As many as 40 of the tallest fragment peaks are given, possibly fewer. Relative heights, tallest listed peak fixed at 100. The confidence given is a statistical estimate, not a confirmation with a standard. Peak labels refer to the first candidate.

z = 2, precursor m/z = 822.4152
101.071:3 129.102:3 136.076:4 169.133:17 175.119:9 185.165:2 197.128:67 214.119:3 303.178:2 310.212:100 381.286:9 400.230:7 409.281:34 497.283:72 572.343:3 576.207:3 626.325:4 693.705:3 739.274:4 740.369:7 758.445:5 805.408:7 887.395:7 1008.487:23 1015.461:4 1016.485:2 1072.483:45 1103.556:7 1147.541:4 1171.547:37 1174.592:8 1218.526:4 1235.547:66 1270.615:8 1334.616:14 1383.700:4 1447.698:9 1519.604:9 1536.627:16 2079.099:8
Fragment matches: 101.071 is imm Q, 136.076 is imm Y, 169.133 is a2, 175.119 is y1, 197.128 is b2, 303.178 is y3, 310.212 is b3, 381.286 is a4, 400.230 is y4, 409.281 is b4, 497.283 is y5, 572.343 is b5, 626.325 is y6, 740.369 is y7, 1008.487 is y10-CH4SO, 1015.461 is y9, 1072.483 is y10, 1147.541 is b10, 1171.547 is y11-CH4SO, 1218.526 is y11-NH3, 1235.547 is y11, 1270.615 is y12-CH4SO, 1334.616 is y12, 1383.700 is y13-CH4SO, 1447.698 is y13
Best hit: (+26.02)-VALVYGQM(+15.99)NEPPGAR
Est. probability: 0.85
PTMs: an acetaldehyde adduct on the N-terminus and oxidation on M8; Calculated mass: 1642.8137 Da; Precursor error: +1.3 ppm; Backbone bonds with an ion: 11 of 14; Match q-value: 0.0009; Stretches of unproven order: V1-A2, Q7-M8, G13-A14

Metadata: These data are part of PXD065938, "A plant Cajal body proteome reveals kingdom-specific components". The origin of the sample is Nicotiana benthamiana. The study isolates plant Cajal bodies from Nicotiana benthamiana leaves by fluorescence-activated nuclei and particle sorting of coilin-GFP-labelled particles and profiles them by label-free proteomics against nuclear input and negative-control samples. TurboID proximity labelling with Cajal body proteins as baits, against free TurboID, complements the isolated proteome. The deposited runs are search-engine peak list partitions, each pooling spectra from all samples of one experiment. Experimental condition: material: leaf nuclear fractions and isolated Cajal bodies; extract: fluorescence-activated sorted nuclei and particles, crosslink reversed; method: label-free, Orbitrap Exploris 480, top20 HCD; pooled peak list. Digested with trypsin. The software merged each recognised isotope cluster into one peak at charge 1.